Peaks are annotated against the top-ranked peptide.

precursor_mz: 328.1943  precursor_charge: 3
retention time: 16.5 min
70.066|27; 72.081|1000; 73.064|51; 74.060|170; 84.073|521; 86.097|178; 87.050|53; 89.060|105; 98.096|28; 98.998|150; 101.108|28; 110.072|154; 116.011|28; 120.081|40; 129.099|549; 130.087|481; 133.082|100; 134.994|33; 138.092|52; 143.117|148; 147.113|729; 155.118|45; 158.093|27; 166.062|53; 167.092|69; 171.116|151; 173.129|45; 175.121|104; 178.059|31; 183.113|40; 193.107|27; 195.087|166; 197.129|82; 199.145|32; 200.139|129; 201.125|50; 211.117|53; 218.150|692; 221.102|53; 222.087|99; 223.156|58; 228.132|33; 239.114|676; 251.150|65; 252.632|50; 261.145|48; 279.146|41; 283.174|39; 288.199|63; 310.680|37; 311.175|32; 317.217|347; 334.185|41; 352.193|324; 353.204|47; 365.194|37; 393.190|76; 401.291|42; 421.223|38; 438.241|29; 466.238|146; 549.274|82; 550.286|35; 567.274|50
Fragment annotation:
- y1, 147.11
- y1^2, 74.06
- y2, 218.15
- y3, 317.22
- b2, 239.11
- b3, 352.19
- b4, 466.24
- y1-NH3, 130.09
- y2-H2O, 200.14
- y2-NH3, 201.13
- b2-H2O, 221.10
- b3-H2O, 334.19
- b5-H2O, 549.27
- a2, 211.12
- VV internal, 199.15
- HI-CO internal, 223.16
- IN internal, 228.13
- HI internal, 251.15
- HIN internal, 365.19
- immonium V, 72.08
- immonium L/I, 86.10
- immonium K, 101.11
- immonium H, 110.07
Candidate sequences:
#1 THINTVVAK (prob. 99%)
Elemental formula: C43H75N13O13; Monoisotopic mass: 981.5607 Da; Precursor mass error: +0.3 ppm; Matched intensity: 62%; Bonds covered: 6 of 8; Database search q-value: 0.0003; Protein: Reticulon-1 (Rtn1, Q8K0T0)

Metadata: The biological material was derived from Mus musculus. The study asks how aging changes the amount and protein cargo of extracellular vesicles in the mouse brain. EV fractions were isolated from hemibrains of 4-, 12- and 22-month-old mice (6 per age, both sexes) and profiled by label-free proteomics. Recorded for this sample: strain: C57BL/6J; material: brain extracellular vesicles. Digestion protease: trypsin. Instrument for these spectra: Q Exactive HF.